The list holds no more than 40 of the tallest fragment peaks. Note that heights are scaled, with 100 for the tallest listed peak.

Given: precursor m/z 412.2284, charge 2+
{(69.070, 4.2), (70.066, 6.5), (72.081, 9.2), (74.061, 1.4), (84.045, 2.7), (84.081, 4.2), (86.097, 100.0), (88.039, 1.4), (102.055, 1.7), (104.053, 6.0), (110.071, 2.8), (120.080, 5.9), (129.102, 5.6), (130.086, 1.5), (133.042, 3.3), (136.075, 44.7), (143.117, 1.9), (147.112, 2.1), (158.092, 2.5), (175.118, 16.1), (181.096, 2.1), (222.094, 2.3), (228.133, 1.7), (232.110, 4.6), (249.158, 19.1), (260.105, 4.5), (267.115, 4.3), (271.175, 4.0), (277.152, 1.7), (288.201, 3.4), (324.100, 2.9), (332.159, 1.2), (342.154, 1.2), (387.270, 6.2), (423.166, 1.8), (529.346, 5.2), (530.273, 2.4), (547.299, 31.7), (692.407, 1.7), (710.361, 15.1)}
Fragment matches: 72.081 is imm(V) | 104.053 is imm(M) | 136.075 is imm(Y) | 158.092 is y1-NH3+ | 175.118 is y1+ | 267.115 is a2+ | 529.346 is y5+ | 692.407 is y6+
First choice: MYGVVVR (very likely)
PTMs: none; Chemical formula: C37H62N10O9S; Calculated monoisotopic mass: 822.4422 Da; Bond coverage: 3 of 6; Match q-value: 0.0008; Protein match: G-protein alpha subunit (PTTT1_LOCUS7783, A0A8J9X190); Residues: 68-74; Species: Phaeodactylum tricornutum; Precursor neutral mass: 822.442 Da; Stretches of unproven order: G3-V6

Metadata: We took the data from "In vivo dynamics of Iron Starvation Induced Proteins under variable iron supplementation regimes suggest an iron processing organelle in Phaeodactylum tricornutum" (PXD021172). Sample organism: Phaeodactylum tricornutum. Cells grown in Mf medium, then 3 days iron-deficient ± 1 µM Ga(III)-DFCH; sonication with digitonin, acetone precipitation, trypsin digestion, ZipTip desalting; nanoLC C18 50 cm, 2 h gradient, Q Exactive Plus, HCD Top20 DDA. Sample details: material: cells. enzyme=trypsin. Recorded on Q Exactive Plus.